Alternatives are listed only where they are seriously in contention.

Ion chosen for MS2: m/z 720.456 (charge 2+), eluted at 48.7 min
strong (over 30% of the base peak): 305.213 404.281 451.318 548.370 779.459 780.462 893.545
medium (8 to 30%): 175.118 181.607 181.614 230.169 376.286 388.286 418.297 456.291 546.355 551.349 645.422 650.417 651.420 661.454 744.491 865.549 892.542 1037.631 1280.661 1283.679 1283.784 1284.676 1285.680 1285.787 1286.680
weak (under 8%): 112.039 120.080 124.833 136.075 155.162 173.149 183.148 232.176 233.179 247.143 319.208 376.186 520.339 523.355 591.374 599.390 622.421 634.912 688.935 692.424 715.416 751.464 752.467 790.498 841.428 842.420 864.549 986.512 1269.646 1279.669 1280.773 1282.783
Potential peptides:
1. (+304.21)-VFVEIPK(+304.21) (99%)
Molecular formula: C57[13C]14H116N10[15N]4O16
Calculated mass: 1438.9045 Da
Explained intensity: 44%
Bond coverage: 6 of 6
Protein: GDNF-inducible zinc finger protein 1 (GZF1, Q9H116)
Residues: 231-237
Taxon: Homo sapiens
Stretches of unproven order: none
Explained peaks: 548.370 is y(2) | 404.281 is b(1) | 779.459 is b(4) | 451.318 is y(1) | 305.213 is cleaved tag | 551.349 is b(2) | 376.286 is a(1) | 892.542 is b(5) | 661.454 is y(3) | 650.417 is b(3) | 523.355 is a(2) | 790.498 is y(4) | 376.186 is internal-FVE | 622.421 is a(3) | 120.080 is imm F | 751.464 is a(4) | 864.549 is a(5)

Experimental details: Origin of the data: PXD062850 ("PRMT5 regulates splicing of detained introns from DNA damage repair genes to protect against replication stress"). Species sampled: Homo sapiens. Experimental condition: material: Merkel cell carcinoma cells. The digest was prepared with trypsin. Instrument: Orbitrap Eclipse (fragmentation by HCD).